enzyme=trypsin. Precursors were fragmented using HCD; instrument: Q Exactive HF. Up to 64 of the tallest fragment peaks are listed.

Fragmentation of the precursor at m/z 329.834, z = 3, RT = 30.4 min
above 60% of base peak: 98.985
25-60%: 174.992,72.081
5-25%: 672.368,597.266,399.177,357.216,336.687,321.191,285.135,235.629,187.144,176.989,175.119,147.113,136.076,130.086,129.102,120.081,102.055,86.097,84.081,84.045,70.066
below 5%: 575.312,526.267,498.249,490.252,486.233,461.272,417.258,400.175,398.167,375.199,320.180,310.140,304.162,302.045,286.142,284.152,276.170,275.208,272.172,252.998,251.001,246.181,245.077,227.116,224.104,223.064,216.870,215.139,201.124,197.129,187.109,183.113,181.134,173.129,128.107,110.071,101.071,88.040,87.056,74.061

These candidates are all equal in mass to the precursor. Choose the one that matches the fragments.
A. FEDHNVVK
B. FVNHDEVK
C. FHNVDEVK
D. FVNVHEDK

Which one? C, FHNVDEVK. Count of matched b and y ions: 4 for A, 5 for B, 7 for C and 2 for D.

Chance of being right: 98%
Marked peaks:
72.081: immonium V
74.061: y1(2+)
84.045: immonium E-H2O
84.081: immonium K-NH3
87.056: immonium N
88.040: immonium D
102.055: immonium E
110.071: immonium H
120.081: immonium F
129.102: y1-H2O
130.086: y1-NH3
147.113: y1
246.181: y2
285.135: b2
357.216: y3-H2O
399.177: b3
490.252: y4
498.249: b4